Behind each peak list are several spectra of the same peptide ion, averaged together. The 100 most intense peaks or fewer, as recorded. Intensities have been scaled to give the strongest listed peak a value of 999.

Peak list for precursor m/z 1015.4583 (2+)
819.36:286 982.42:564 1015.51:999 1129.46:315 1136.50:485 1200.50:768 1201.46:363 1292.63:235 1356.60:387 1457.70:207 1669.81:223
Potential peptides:
1. M[+15.9949]VDPNTGVAM[+15.9949]YESDDIIK, fairly confident
Mods: oxidation on M1 and oxidation on M10; Calculated mass: 2028.9020 Da; Cleavages seen: 6 of 17; Residues the ladder does not order: M1-N5, G7-V8, E12-K18
Identified fragments: 819.36 [y7] | 982.42 [y8] | 1129.46 [y9] | 1200.50 [y10] | 1201.46 [y10 isotope] | 1356.60 [y12] | 1457.70 [y13]

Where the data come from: Material from Zea mays was analysed. How were the ions fragmented? By HCD. Fragment masses are of low resolution, good to about 0.5 m/z.